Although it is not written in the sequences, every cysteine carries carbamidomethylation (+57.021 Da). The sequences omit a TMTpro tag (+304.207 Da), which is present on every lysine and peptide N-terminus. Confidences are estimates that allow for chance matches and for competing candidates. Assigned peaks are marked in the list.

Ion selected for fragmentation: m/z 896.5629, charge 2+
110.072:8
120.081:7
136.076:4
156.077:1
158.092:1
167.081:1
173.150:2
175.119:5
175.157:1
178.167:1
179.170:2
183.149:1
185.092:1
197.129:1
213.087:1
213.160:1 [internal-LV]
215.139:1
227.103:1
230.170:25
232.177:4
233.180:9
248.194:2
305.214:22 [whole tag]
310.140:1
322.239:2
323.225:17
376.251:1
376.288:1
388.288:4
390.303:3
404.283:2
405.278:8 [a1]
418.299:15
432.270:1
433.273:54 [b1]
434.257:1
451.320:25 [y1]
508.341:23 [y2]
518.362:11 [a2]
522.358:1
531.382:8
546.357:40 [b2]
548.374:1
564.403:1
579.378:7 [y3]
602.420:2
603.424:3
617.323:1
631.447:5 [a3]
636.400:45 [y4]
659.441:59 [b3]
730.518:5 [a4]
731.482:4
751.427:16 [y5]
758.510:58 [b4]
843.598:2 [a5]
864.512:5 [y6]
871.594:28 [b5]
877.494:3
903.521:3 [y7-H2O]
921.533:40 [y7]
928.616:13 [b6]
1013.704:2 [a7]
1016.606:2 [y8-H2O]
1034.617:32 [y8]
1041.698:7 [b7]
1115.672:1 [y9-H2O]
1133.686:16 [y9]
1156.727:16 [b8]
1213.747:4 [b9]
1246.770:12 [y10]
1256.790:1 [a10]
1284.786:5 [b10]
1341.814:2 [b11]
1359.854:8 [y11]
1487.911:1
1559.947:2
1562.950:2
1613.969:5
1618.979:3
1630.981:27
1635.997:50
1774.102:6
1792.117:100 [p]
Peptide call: QILVLGLDGAGK
Estimated confidence: confident
Modified residues: only the fixed ones | Molecular formula: C69[13C]14H144N16[15N]4O22 | Calculated mass: 1791.1115 Da | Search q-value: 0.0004 | From protein: ADP-ribosylation factor-like protein 9 (ARL9, A0A9F5IDC8) | Order taken from the database: none

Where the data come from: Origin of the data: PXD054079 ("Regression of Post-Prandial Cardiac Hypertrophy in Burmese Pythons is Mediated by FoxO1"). Sampled organism(s): Python bivittatus. Sample conditions: material: heart ventricle tissue; mixed: pooled feeding timepoints (TMT multiplex). The protease used was trypsin. Analysis was carried out on Q Exactive HF-X. Processing: isotope clusters collapsed and converted to charge 1; other peaks left as measured.